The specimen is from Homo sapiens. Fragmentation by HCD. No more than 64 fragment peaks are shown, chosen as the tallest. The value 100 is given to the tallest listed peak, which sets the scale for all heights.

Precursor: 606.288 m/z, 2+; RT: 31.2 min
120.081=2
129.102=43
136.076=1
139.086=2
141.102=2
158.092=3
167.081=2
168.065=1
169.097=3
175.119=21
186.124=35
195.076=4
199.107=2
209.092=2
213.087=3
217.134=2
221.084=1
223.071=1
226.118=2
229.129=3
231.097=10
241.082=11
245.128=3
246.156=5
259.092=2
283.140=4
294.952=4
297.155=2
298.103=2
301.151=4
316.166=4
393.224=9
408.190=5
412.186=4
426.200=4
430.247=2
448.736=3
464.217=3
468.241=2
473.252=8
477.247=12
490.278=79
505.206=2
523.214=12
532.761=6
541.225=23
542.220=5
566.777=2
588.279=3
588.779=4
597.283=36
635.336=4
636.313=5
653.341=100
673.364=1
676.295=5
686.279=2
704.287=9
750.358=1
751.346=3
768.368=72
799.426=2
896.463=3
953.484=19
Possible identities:
  EEGKDYPFAR [very strong, 99%]
Bond coverage: 8 of 9
Taxon: Homo sapiens
Observed mass: 1210.561 Da
Identified fragments: 653.341 y5 | 490.278 y4 | 768.368 y6 | 597.283 prec-H2O++ | 186.124 int(GK) | 541.225 b5-H2O | 175.119 y1 | 953.484 y8 | 477.247 y8++ | 241.082 b2-H2O | 231.097 a2 | 704.287 b6-H2O | 393.224 y3 | 473.252 y4-NH3 | 532.761 y9-H2O++ | 408.190 int(YPF) | 246.156 y2 | 636.313 y5-NH3 | 316.166 int(PFA) | 301.151 int(GKD) | 426.200 b4-H2O | 464.217 int(GKDY) | 896.463 y7 | 245.128 int(PF) | 158.092 y1-NH3 | 229.129 y2-NH3 | 448.736 y7++ | 751.346 y6-NH3 | 468.241 y8-H2O++ | 120.081 F immonium | 259.092 b2 | 217.134 int(PF-CO) | 298.103 b3-H2O | 136.076 Y immonium | 750.358 y6-H2O